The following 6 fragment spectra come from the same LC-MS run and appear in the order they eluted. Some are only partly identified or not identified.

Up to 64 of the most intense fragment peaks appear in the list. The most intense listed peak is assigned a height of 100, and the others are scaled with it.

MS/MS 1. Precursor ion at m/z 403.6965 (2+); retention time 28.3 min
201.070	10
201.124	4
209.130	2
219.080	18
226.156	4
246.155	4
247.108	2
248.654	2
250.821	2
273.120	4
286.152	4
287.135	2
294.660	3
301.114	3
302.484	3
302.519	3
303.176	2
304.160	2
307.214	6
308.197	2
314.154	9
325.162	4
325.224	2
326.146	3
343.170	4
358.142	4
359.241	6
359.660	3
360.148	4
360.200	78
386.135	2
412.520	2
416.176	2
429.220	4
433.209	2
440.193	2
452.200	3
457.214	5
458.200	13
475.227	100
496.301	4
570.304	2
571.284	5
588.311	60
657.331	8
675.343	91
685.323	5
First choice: MSLN[Deamidated]GQR
Certainty: almost certain, 99%
Modifications: deamidation on N4; Elemental formula: C31H55N11O12S; Theoretical neutral mass: 805.3752 Da; Bond coverage: 5 of 6
Identified fragments: y2 (303.176), y3 (360.200), y4 (475.227), y5 (588.311), y5++ (294.660), y6 (675.343), b2 (219.080), y2-NH3 (286.152), y3-NH3 (343.170), y4-H2O (457.214), y4-NH3 (458.200), y5-NH3 (571.284), y6-H2O (657.331), b2-H2O (201.070), b3-H2O (314.154), int. SL (201.124), int. N[Deamidated]GQ (301.114)

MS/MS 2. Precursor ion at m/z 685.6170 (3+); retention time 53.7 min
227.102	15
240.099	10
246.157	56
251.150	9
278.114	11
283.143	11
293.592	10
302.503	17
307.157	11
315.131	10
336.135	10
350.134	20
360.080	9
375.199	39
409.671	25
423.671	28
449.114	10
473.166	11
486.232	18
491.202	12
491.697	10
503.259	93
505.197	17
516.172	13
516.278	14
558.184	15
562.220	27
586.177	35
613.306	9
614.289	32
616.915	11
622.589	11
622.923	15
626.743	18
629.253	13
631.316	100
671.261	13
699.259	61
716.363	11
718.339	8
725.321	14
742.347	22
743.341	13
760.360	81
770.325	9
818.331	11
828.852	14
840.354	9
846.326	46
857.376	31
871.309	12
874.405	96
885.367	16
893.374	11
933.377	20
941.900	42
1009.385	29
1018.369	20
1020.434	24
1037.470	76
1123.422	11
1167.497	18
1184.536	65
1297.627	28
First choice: GDPEC[Cysteinyl]HLFYNEQQEAR
Certainty: highly likely, 85%
Modifications: cysteinylation on C5; Elemental formula: C85H123N25O31S2; Theoretical neutral mass: 2053.8258 Da; Bond coverage: 12 of 15
Identified fragments: y2 (246.157), y3 (375.199), y4 (503.259), y5 (631.316), y6 (760.360), y7 (874.405), y8 (1037.470), y9 (1184.536), y10 (1297.627), y12++ (828.852), y13++ (893.374), y14++ (941.900), b7 (871.309), b8 (1018.369), y4-NH3 (486.232), y5-H2O (613.306), y5-NH3 (614.289), y5-H2O++ (307.157), y6-H2O (742.347), y6-NH3 (743.341), y7-NH3 (857.376), y8-NH3 (1020.434), y14-NH3++ (933.377), int. PE (227.102), int. HL (251.150), int. YN (278.114), int. C[Cysteinyl]H (360.080), int. PEC[Cysteinyl] (449.114), int. C[Cysteinyl]HL (473.166), int. PEC[Cysteinyl]H (586.177), int. PEC[Cysteinyl]HL (699.259), int. PEC[Cysteinyl]HLF (846.326)

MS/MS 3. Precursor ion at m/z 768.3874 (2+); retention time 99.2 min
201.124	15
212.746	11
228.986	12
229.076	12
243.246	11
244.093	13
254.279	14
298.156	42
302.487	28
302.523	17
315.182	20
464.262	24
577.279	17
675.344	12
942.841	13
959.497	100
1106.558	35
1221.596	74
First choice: WKN[Deamidated]FPSPVDAAFR
Certainty: highly likely, 90%
Modifications: deamidation on N3; Elemental formula: C73H102N18O19; Theoretical neutral mass: 1534.7569 Da; Bond coverage: 5 of 12
Identified fragments: y4 (464.262), y9 (959.497), y10 (1106.558), y11 (1221.596), y12++ (675.344), b2 (315.182), b4 (577.279), b2-NH3 (298.156)

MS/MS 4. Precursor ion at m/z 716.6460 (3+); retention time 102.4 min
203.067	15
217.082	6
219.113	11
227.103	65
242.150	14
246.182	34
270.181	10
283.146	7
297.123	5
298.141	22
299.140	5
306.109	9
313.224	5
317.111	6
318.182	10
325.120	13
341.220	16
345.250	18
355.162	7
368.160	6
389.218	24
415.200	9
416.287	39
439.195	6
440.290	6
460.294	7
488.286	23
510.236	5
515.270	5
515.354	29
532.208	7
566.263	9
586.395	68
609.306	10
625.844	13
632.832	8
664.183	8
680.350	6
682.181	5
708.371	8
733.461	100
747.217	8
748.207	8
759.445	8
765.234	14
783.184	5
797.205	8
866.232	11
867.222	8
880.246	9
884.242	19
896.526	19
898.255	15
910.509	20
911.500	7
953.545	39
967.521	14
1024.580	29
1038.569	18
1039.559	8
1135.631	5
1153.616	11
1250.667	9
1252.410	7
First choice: not identified

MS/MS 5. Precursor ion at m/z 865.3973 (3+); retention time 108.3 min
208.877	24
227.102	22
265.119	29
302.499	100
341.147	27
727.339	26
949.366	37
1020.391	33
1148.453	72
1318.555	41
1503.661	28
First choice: QAFTDVATGSLGQGLGAAC[Cysteinyl]GMAYTGK
Certainty: about even, 40%
Identified fragments: y7 (727.339), y8 (949.366), y9 (1020.391), y11 (1148.453), y13 (1318.555), y15 (1503.661), int. YT (265.119)

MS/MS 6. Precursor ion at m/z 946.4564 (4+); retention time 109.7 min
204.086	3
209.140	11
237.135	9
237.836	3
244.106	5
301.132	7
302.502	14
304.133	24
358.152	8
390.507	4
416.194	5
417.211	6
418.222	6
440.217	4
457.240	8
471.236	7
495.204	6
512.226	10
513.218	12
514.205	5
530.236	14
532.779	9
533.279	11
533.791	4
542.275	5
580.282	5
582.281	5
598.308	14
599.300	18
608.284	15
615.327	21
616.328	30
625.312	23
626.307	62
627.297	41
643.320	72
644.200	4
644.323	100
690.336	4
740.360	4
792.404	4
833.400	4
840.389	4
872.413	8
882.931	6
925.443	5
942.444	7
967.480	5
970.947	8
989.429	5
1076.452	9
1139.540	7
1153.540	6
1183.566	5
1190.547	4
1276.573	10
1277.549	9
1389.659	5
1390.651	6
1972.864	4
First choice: HVGDLGNVTADKDGVADVSIEDSVISLSGDHC[Cysteinyl]IIGR
Certainty: less likely, 35%
Identified fragments: y8 (989.429), y9 (1076.452), y11 (1276.573), y12 (1389.659), b2 (237.135), b8 (792.404), b14++ (690.336), b23-NH3++ (1139.540), a2 (209.140), y12 iso1 (1390.651)

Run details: Organism(s): Homo sapiens. Sample conditions: method: label-free LC-MS/MS, Q Exactive HF-X. For digestion, trypsin was used. MS2 fragmentation method: HCD.